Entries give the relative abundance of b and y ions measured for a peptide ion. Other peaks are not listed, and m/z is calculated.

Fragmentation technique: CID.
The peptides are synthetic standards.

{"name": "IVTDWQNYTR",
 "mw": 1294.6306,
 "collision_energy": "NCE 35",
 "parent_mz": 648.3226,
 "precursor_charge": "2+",
 "data": [[213.1598, 139, "b2"], [276.1666, 102, "y2"], [314.2074, 59, "b3"], [341.1694, 28, "y5++"], [429.2344, 120, "b4"], [434.2090, 93, "y6++"], [439.2299, 85, "y3"], [542.2463, 674, "y8++"], [553.2729, 271, "y4"], [615.3137, 333, "b5"], [681.3315, 355, "y5"], [743.3723, 209, "b6"], [857.4152, 68, "b7"], [867.4108, 319, "y6"], [982.4377, 211, "y7"], [1020.4785, 80, "b8"], [1083.4854, 999, "y8"], [1121.5262, 61, "b9"], [1182.5538, 41, "y9"]]}

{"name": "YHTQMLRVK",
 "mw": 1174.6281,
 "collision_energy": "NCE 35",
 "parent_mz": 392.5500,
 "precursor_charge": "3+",
 "data": [[147.1128, 43, "y1"], [151.0684, 1, "b2++"], [246.1812, 17, "y2"], [258.1868, 73, "y4++"], [265.6215, 11, "b4++"], [301.1295, 594, "b2"], [323.7071, 45, "y5++"], [331.1418, 5, "b5++"], [402.1772, 116, "b3"], [402.2823, 116, "y3"], [438.2602, 999, "y7++"], [465.7343, 117, "b7++"], [506.7897, 694, "y8++"], [515.2686, 409, "b8++"], [515.3664, 409, "y4"], [530.2358, 80, "b4"], [646.4069, 139, "y5"], [661.2762, 39, "b5"], [774.3604, 7, "b6"], [774.4655, 7, "y6"], [875.5131, 6, "y7"], [930.4614, 2, "b7"]]}

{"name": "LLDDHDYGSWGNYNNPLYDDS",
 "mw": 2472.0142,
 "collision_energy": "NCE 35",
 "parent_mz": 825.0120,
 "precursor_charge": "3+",
 "data": [[297.6477, 25, "b5++"], [336.1038, 131, "y3"], [342.2024, 30, "b3"], [355.1612, 29, "b6++"], [457.2293, 122, "b4"], [465.2036, 25, "b8++"], [499.1671, 210, "y4"], [508.7196, 43, "b9++"], [594.2882, 132, "b5"], [601.7593, 90, "b10++"], [612.2512, 75, "y5"], [630.2700, 125, "b11++"], [687.2914, 348, "b12++"], [709.3039, 699, "y6"], [709.3151, 699, "b6"], [768.8231, 874, "b13++"], [872.3785, 158, "b7"], [882.8661, 999, "b15++"], [929.4000, 133, "b8"], [931.3925, 142, "b16++"], [937.3898, 429, "y8"], [987.9345, 982, "b17++"], [1016.4319, 272, "b9"], [1069.4662, 883, "b18++"], [1100.4531, 279, "y9"], [1123.9303, 209, "y19++"], [1126.9796, 339, "b19++"], [1180.4723, 16, "y20++"], [1184.4930, 104, "b20++"], [1202.5112, 209, "b10"], [1214.4960, 94, "y10"], [1259.5327, 151, "b11"], [1271.5175, 208, "y11"], [1373.5757, 58, "b12"], [1536.6390, 15, "b13"], [1544.6288, 29, "y13"]]}

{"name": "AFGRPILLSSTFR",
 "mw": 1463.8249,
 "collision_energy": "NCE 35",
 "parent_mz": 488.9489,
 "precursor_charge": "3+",
 "data": [[161.5973, 1, "y2++"], [175.1190, 14, "y1"], [212.1212, 5, "y3++"], [219.1128, 88, "b2"], [255.6372, 8, "y4++"], [276.1343, 3, "b3"], [299.1532, 106, "y5++"], [322.1874, 110, "y2"], [355.6952, 188, "y6++"], [378.2318, 342, "b7++"], [412.2372, 38, "y7++"], [423.2350, 151, "y3"], [432.2354, 18, "b4"], [434.7738, 999, "b8++"], [468.7793, 4, "y8++"], [478.2898, 558, "b9++"], [510.2671, 329, "y4"], [517.3057, 8, "y9++"], [521.8058, 112, "b10++"], [572.3297, 53, "b11++"], [597.2991, 778, "y5"], [623.8669, 739, "y11++"], [642.3722, 64, "b6"], [645.8639, 8, "b12++"], [697.4012, 38, "y12++"], [710.3832, 165, "y6"], [755.4563, 248, "b7"], [823.4672, 14, "y7"], [868.5403, 103, "b8"], [955.5724, 6, "b9"], [1033.6040, 1, "y9"], [1143.6521, 1, "b11"]]}

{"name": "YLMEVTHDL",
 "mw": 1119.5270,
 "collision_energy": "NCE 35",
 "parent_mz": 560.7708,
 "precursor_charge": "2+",
 "data": [[243.1214, 43, "y4++"], [247.1288, 32, "y2"], [277.1547, 366, "b2"], [357.1768, 8, "y6++"], [384.1878, 93, "y3"], [408.1952, 84, "b3"], [422.6971, 204, "y7++"], [437.7100, 52, "b7++"], [479.2391, 20, "y8++"], [485.2354, 298, "y4"], [495.2235, 941, "b8++"], [537.2377, 297, "b4"], [584.3038, 158, "y5"], [636.3062, 75, "b5"], [713.3464, 294, "y6"], [737.3538, 39, "b6"], [844.3869, 999, "y7"], [874.4128, 73, "b7"], [957.4710, 27, "y8"], [989.4397, 152, "b8"]]}

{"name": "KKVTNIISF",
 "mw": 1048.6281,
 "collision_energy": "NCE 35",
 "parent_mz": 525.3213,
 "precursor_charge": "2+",
 "data": [[166.0863, 143, "y1"], [229.1603, 3, "b4++"], [253.1183, 623, "y2"], [257.1972, 15, "b2"], [286.1818, 1, "b5++"], [342.7238, 19, "b6++"], [356.2656, 54, "b3"], [366.2024, 64, "y3"], [399.2658, 154, "b7++"], [442.7818, 387, "b8++"], [457.3133, 40, "b4"], [461.2738, 5, "y8++"], [479.2864, 20, "y4"], [571.3562, 41, "b5"], [593.3293, 11, "y5"], [684.4403, 246, "b6"], [694.3770, 28, "y6"], [793.4454, 12, "y7"], [797.5244, 999, "b7"], [884.5564, 113, "b8"], [921.5404, 34, "y8"]]}

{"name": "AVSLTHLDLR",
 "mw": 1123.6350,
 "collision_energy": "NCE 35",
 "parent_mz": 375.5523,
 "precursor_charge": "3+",
 "data": [[171.1128, 355, "b2"], [175.1190, 4, "y1"], [202.1186, 1, "y3++"], [258.1448, 25, "b3"], [258.6606, 25, "y4++"], [288.2030, 212, "y2"], [327.1901, 17, "y5++"], [377.7140, 14, "y6++"], [403.2299, 15, "y3"], [419.2269, 14, "b8++"], [472.2766, 1, "b5"], [477.7720, 999, "y8++"], [516.3140, 24, "y4"], [527.3062, 42, "y9++"], [609.3355, 1, "b6"], [653.3729, 5, "y5"], [754.4206, 5, "y6"], [837.4465, 1, "b8"], [867.5047, 2, "y7"]]}

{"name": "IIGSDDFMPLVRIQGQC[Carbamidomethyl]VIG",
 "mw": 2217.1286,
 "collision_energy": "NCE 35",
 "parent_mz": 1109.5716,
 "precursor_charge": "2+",
 "data": [[371.2289, 11, "b4"], [448.2224, 61, "y4"], [486.2558, 45, "b5"], [565.3110, 8, "y10++"], [576.2810, 28, "y5"], [601.2828, 56, "b6"], [633.3025, 88, "y6"], [670.3794, 24, "y12++"], [729.3947, 10, "b13++"], [748.3512, 114, "b7"], [761.3610, 99, "y7"], [793.4240, 30, "b14++"], [809.4338, 12, "y14++"], [866.9473, 48, "y15++"], [874.4451, 155, "y8"], [879.3917, 299, "b8"], [924.4608, 27, "y16++"], [965.9793, 124, "b17++"], [967.9768, 21, "y17++"], [976.4445, 43, "b9"], [1030.5463, 658, "y9"], [1053.0295, 35, "y19++"], [1089.5286, 83, "b10"], [1129.6146, 105, "y10"], [1188.5969, 273, "b11"], [1242.6987, 32, "y11"], [1339.7515, 999, "y12"], [1344.6980, 185, "b12"], [1457.7821, 209, "b13"], [1470.7920, 133, "y13"], [1585.8407, 424, "b14"], [1617.8604, 57, "y14"], [1642.8622, 55, "b15"], [1732.8873, 54, "y15"], [1770.9208, 194, "b16"], [1847.9143, 10, "y16"], [1930.9514, 4, "b17"], [1991.9678, 7, "y18"]]}

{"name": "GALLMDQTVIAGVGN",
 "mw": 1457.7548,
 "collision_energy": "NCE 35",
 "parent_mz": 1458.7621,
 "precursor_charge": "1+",
 "data": [[486.2745, 11, "b5"], [601.3014, 34, "b6"], [629.3617, 11, "y7"], [729.3600, 26, "b7"], [830.4077, 70, "b8"], [858.4680, 25, "y9"], [929.4761, 313, "b9"], [973.4949, 8, "y10"], [1042.5602, 366, "b10"], [1104.5354, 8, "y11"], [1113.5973, 425, "b11"], [1170.6188, 246, "b12"], [1217.6195, 14, "y12"], [1269.6871, 999, "b13"], [1326.7086, 392, "b14"], [1401.7406, 14, "y14"]]}

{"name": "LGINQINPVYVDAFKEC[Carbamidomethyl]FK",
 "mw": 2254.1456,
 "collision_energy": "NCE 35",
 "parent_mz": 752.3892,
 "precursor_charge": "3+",
 "data": [[284.1969, 25, "b3"], [292.1309, 2, "y4++"], [294.1812, 13, "y2"], [356.1783, 35, "y5++"], [398.2398, 44, "b4"], [429.7126, 7, "y6++"], [454.2119, 24, "y3"], [465.2311, 27, "y7++"], [522.7446, 19, "y8++"], [526.2984, 80, "b5"], [572.2788, 28, "y9++"], [583.2545, 50, "y4"], [639.3824, 75, "b6"], [653.8105, 55, "y10++"], [703.3447, 32, "y11++"], [711.3494, 34, "y5"], [753.4254, 1, "b7"], [808.8925, 594, "y13++"], [836.9565, 6, "b15++"], [850.4781, 5, "b8"], [858.4178, 44, "y6"], [865.4346, 652, "y14++"], [901.4778, 10, "b16++"], [929.4550, 445, "y7"], [929.4638, 445, "y15++"], [949.5466, 24, "b9"], [981.4931, 7, "b17++"], [986.4853, 999, "y16++"], [1043.0273, 53, "y17++"], [1044.4819, 84, "y8"], [1055.0273, 20, "b18++"], [1071.5381, 102, "y18++"], [1112.6099, 10, "b10"], [1143.5503, 48, "y9"], [1211.6783, 5, "b11"], [1306.6136, 52, "y10"], [1326.7052, 6, "b12"], [1397.7423, 3, "b13"], [1405.6820, 5, "y11"], [1502.7349, 19, "y12"], [1544.8108, 2, "b14"], [1616.7777, 6, "y13"], [1729.8618, 1, "y14"], [1857.9204, 1, "y15"]]}